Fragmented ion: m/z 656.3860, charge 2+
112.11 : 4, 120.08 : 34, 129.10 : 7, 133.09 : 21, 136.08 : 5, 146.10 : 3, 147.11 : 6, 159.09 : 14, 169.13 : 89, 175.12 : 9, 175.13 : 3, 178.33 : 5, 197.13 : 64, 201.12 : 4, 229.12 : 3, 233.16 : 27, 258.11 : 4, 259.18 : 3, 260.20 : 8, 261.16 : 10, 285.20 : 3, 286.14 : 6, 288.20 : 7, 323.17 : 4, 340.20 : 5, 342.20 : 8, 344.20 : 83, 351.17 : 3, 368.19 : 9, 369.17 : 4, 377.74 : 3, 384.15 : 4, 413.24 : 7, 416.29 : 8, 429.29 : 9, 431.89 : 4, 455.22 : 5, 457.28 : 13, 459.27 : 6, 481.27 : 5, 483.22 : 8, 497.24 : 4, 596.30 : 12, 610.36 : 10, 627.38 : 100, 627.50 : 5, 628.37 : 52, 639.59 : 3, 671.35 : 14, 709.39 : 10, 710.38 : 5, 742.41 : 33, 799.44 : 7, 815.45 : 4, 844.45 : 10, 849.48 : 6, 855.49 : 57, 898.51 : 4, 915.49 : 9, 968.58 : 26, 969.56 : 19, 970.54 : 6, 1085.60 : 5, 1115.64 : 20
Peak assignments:
147.11: y1 +K
260.20: y2 +I
416.29: y4 +GV
627.38: y6 +PN
742.41: y7 +D
855.49: y8 +I
968.58: y9 +I
1115.64: y10 +F
197.13: b2 +[+26.0157]-GL
344.20: b3 +F
457.28: b4 +I
129.10: y1-H2O
610.36: y6-NH3
169.13: a2
429.29: a4
201.12: ID-CO internal
229.12: ID internal
233.16: LF-CO internal
261.16: LF internal
342.20: IID internal
368.19: PNGV internal
384.15: DPNG internal
481.27: PNGVI internal
120.08: immonium F
Candidates:
1) [+26.0157]-GLFIIDPNGVIK | 0.85
Mods: an acetaldehyde adduct on the N-terminus | Calculated monoisotopic mass: 1310.7598 Da | Matched intensity: 67% | From protein: Thioredoxin-dependent peroxide reductase, mitochondrial (PRDX3, P30048) | Protein positions: 185-196 | Taxon: Homo sapiens | Observed mass: 1310.757 Da | Residues the ladder does not order: G1-L2, P7-N8, G9-V10

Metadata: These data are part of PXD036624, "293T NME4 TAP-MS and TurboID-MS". The sample derives from Homo sapiens. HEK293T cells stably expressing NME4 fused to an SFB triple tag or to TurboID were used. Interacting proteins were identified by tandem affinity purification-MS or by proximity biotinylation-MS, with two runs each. Sample conditions: strain: HEK293T; material: cells; treatment: bait: NME4. The digestion used trypsin. Peptides were fragmented with HCD and the spectra were recorded on Q Exactive HF.